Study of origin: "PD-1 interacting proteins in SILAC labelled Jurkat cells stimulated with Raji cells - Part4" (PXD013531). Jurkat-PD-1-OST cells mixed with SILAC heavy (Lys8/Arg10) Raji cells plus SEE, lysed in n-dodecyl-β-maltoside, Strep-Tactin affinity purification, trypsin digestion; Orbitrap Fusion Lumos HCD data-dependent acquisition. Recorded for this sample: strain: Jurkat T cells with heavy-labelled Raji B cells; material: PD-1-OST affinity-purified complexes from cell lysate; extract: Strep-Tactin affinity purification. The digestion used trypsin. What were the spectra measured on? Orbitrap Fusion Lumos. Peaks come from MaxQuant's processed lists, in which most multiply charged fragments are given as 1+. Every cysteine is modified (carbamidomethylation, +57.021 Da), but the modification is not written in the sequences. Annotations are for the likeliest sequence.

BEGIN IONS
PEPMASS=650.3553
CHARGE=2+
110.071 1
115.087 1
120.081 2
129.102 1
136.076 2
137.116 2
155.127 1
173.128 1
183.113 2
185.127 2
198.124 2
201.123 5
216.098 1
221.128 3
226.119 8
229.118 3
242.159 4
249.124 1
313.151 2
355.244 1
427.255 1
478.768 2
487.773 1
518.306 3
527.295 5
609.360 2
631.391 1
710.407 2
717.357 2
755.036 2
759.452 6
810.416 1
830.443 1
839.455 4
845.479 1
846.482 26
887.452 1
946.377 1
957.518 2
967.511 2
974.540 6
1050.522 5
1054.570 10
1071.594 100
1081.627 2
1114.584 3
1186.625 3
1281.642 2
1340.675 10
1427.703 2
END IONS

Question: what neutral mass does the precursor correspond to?
1298.696 Da, found by subtracting 1.00728 from the m/z and multiplying the difference by 2.

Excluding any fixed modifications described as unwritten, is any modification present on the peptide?
Yes. Mods: a heavy SILAC label on K12.

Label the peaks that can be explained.
136.08 immonium Y; 137.12 y1-18; 155.13 y1; 185.13 int(AL); 198.12 int(PQ-28); 201.12 a2; 216.10 int(QS); 226.12 int(PQ); 229.12 b2; 242.16 y2; 313.15 int(PQS); 355.24 y3; 478.77 y9-18(2+); 487.77 y9(2+); 518.31 y4; 527.30 y10-18(2+); 631.39 y5; 759.45 y7; 846.48 y8; 957.52 y9-17; 974.54 y9; 1054.57 y10-17; 1071.59 y10; 1186.63 y11

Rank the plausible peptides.
LDPQSGALYISK[Label:13C(6)15N(2)]
Certainty: 0.99